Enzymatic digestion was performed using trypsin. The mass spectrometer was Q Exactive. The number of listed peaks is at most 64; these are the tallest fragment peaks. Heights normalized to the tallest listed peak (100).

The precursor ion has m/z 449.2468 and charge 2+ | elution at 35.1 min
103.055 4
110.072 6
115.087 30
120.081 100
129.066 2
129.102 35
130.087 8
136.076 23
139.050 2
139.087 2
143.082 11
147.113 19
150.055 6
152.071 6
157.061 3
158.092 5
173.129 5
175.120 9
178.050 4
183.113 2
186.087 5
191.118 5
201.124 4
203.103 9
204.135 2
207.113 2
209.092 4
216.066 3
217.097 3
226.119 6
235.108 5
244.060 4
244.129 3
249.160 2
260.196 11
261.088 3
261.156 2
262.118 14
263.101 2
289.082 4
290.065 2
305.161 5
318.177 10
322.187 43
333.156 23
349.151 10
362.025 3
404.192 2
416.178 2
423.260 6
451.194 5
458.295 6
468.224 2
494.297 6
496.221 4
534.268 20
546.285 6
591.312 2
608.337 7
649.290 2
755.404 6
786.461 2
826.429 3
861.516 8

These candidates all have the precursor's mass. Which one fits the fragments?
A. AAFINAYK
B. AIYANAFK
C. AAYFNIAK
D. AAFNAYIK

D
The matched b and y ions number 4 for A, 1 for B, 3 for C and 8 for D.

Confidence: 99%
Fragment matches: 147.113 [y1], 260.196 [y2], 423.260 [y3], 494.297 [y4], 608.337 [y5], 755.404 [y6], 143.082 [b2], 404.192 [b4], 129.102 [y1-H2O], 130.087 [y1-NH3], 591.312 [y5-NH3], 115.087 [a2], 158.092 [int NA-CO], 186.087 [int NA], 207.113 [int AY-CO], 235.108 [int AY], 262.118 [int FN], 333.156 [int AFN], 349.151 [int NAY], 496.221 [int FNAY], 120.081 [imm F], 136.076 [imm Y]